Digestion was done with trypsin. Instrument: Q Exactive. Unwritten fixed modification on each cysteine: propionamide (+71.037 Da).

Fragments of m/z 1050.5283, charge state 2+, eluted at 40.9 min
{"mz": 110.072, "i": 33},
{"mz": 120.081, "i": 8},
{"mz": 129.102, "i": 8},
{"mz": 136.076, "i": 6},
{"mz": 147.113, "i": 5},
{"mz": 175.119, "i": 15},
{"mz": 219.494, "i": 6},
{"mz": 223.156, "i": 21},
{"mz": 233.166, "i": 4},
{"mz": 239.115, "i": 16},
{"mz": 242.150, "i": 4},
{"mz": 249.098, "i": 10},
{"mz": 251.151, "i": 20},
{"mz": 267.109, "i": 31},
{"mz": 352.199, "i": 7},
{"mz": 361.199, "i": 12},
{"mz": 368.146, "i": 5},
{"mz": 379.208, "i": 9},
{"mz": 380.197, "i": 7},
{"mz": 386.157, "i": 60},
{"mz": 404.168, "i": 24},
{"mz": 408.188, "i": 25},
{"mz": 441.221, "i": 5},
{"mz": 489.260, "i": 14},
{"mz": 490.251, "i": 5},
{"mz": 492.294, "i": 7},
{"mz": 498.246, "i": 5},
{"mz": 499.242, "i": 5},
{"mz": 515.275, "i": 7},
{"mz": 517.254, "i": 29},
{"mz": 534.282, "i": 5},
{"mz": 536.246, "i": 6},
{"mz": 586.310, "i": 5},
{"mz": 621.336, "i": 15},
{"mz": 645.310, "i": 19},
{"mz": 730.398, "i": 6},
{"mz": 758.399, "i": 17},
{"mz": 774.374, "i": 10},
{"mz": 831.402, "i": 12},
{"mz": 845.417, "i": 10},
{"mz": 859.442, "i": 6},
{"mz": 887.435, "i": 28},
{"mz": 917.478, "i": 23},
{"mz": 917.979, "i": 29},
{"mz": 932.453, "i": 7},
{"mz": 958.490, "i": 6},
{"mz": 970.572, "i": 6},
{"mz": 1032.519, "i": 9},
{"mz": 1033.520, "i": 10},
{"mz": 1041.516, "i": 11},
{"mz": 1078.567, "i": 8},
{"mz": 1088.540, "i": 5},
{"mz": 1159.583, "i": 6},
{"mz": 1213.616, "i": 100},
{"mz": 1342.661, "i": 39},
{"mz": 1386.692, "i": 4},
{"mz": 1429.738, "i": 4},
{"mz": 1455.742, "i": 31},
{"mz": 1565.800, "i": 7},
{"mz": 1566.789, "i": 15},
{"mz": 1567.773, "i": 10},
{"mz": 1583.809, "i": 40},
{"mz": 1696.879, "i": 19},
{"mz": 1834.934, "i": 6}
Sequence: HEHIQLEPSALAGMAGPWR [tentative, 50%]; else HEHLQLEPSALAGMAGPWR [tentative, 50%]
Measured neutral mass: 2099.042 Da
Assigned peaks for the leading candidate:
- 175.119: y1
- 361.199: y2
- 515.275: y4
- 586.310: y5
- 774.374: y7
- 845.417: y8
- 958.490: y9
- 1213.616: y12
- 1342.661: y13
- 1455.742: y14
- 1583.809: y15
- 1696.879: y16
- 917.478: y17²⁺
- 267.109: b2
- 404.168: b3
- 517.254: b4
- 645.310: b5
- 758.399: b6
- 887.435: b7
- 441.221: y3-NH3
- 498.246: y4-NH3
- 1565.800: y15-H2O
- 1566.789: y15-NH3
- 249.098: b2-H2O
- 386.157: b3-H2O
- 499.242: b4-H2O
- 1567.773: b15-H2O
- 239.115: a2
- 489.260: a4
- 730.398: a6
- 859.442: a7
- 1041.516: precursor-H2O²⁺
- 223.156: int. HI-CO
- 242.150: int. IQ
- 251.151: int. HI
- 379.208: int. HIQ
- 380.197: int. EHI
- 492.294: int. HIQL
- 110.072: immonium H
- 917.979: y17²⁺ M+1
Likely interfering peptide: ADGQESQLLAGVTPGSAEWGK (2+), giving y1 147.113, y8 831.402, y9 932.453, y11 1088.540, y12 1159.583